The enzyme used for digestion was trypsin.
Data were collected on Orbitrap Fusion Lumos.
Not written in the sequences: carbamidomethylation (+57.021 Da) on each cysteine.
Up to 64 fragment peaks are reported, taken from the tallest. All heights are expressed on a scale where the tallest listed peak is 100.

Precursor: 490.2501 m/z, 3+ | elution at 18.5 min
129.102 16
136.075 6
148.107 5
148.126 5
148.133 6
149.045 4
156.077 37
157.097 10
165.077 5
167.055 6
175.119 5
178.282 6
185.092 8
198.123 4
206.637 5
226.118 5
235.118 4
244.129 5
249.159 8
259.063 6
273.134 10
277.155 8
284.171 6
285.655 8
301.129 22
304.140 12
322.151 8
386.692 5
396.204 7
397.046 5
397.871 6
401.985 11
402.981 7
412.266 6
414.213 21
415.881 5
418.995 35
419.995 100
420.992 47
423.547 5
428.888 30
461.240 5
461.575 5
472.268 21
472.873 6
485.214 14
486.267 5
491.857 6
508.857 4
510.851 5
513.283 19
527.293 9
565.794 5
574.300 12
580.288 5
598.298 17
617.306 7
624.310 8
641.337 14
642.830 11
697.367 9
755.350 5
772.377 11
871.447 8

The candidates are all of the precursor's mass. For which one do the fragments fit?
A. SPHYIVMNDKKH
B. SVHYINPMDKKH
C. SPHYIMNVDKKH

It's A: SPHYIVMNDKKH.

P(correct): 0.99
Peak annotations: imm. Y 136.075 | y1 156.077 | a2 157.097 | b2 185.092 | y3-NH3++ 198.123 | y3++ 206.637 | y2 284.171 | b3-H2O 304.140 | b3 322.151 | y6++ 386.692 | y3 412.266 | int. HYI 414.213 | y10+++ 428.888 | y11+++ 461.240 | y11+++ M+1 461.575 | b4 485.214 | int. NDKK 486.267 | int. HYIV 513.283 | y4 527.293 | y9++ 574.300 | b5-H2O 580.288 | b5 598.298 | y5-NH3 624.310 | y5 641.337 | y10++ 642.830 | b6 697.367 | y6-NH3 755.350 | y6 772.377 | y7 871.447